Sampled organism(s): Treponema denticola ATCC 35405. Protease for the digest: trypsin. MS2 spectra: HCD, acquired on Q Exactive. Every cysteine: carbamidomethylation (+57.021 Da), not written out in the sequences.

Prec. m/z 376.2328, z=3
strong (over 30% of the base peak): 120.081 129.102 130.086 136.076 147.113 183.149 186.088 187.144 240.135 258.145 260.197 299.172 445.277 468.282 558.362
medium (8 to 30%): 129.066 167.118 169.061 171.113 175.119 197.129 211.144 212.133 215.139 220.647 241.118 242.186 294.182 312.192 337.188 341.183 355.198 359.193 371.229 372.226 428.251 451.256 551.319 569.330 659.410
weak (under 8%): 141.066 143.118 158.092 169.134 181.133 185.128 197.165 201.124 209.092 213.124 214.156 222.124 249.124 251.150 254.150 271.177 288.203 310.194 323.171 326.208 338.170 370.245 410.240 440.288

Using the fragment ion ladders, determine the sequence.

At charge 3+, a precursor m/z of 376.2328 gives a neutral mass of 1125.677 Da.

y fragments, read from the C-terminus, starting with one water and one proton (19.018):
y1 147.113: +128.095 = K
y2 260.197: +113.084 = L/I
y4 445.277: +185.080 = possibly A + N, or G + Q (order not shown)
y5 558.362: +113.085 = L/I
y6 659.410: +101.048 = T
What remains between the final y ion and the whole peptide (MH+)? 467.27 = an unresolved gap

Start at 1.007 (a proton) and follow the b series from the N-terminus:
b2 258.145: +257.138 = possibly E + K, or R + T (order not shown)
b3 355.198: +97.053 = P
b4 468.282: +113.084 = L/I
b5 569.330: +101.048 = T

These singly charged ions give only part of the sequence: (257.138 Da)PLTL(185.080 Da)LK. Leu and Ile weigh the same, so both are written L.

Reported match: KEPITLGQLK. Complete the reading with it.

257.138 = KE (calculated 257.138)
185.080 = GQ (calculated 185.080)
Calculated mass 1125.676 Da; observed 1125.677 Da.

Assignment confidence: 99%
What each peak is:
y1: 147.113
y2: 260.197
y4: 445.277
y5: 558.362
y6: 659.410
b2: 258.145
b3: 355.198
b4: 468.282
b5: 569.330
y1-H2O: 129.102
y1-NH3: 130.086
y2-H2O: 242.186
y3-H2O: 370.245
y3-NH3: 371.229
y4-NH3: 428.251
b2-H2O: 240.135
b2-NH3: 241.118
b3-H2O: 337.188
b3-NH3: 338.170
b4-NH3: 451.256
b5-H2O: 551.319
a4: 440.288
internal LG-CO: 143.118
internal GQ-CO: 158.092
internal LG: 171.113
internal PI-CO: 183.149
internal GQ: 186.088
internal IT-CO: 187.144
internal IT-H2O: 197.129
internal PI: 211.144
internal IT: 215.139
internal PIT-H2O: 294.182
internal LGQ: 299.172
internal PIT: 312.192